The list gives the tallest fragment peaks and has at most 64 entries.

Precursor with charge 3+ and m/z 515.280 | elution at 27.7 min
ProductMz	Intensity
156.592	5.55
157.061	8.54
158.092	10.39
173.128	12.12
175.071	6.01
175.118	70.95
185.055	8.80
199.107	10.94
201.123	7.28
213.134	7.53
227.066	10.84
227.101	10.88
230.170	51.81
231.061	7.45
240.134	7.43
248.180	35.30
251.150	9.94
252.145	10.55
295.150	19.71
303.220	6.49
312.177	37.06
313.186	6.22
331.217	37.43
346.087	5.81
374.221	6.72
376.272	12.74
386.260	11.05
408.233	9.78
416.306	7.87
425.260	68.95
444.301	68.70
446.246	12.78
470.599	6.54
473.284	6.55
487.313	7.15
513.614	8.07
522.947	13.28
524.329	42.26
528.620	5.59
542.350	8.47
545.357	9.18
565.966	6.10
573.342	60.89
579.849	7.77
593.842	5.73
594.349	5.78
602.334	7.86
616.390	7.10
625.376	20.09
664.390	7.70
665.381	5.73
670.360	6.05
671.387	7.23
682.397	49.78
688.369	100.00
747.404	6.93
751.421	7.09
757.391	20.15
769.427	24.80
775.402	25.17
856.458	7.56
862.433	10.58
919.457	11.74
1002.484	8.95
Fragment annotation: 175.118 = y1 | 312.177 = y2 | 156.592 = y2^2 | 425.260 = y3 | 213.134 = y3^2 | 524.329 = y4 | 625.376 = y5 | 682.397 = y6 | 769.427 = y7 | 856.458 = y8 | 331.217 = b1 | 444.301 = b2 | 573.342 = b3 | 688.369 = b4 | 775.402 = b5 | 862.433 = b6 | 919.457 = b7 | 158.092 = y1-17 | 295.150 = y2-17 | 408.233 = y3-17 | 664.390 = y6-18 | 751.421 = y7-18 | 670.360 = b4-18 | 757.391 = b5-18 | 1002.484 = b8-18 | 303.220 = a1 | 416.306 = a2 | 747.404 = a5 | 157.061 = int(SS-18) | 173.128 = int(TV-28) | 175.071 = int(SS) | 201.123 = int(TV) | 251.150 = int(LH) | 230.170 = tag ion
Putative peptide: [+229.1629]-TLEDSSGTVLHR - 99%
PTMs: a TMT 6/10/11-plex tag on the N-terminus
Formula: C62[13C]4H111N18[15N]O23
Matched intensity: 76%
Cleavages seen: 11 of 11
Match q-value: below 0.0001
From protein: Angiomotin-like protein 2 (AMOTL2, Q9Y2J4)
Protein's organism: Homo sapiens
Precursor neutral mass: 1542.818 Da
Residues the ladder does not order: none

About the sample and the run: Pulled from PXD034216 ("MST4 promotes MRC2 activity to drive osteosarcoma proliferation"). The sample derives from Homo sapiens. Cleaved with trypsin. Acquisition: HCD on Orbitrap Fusion.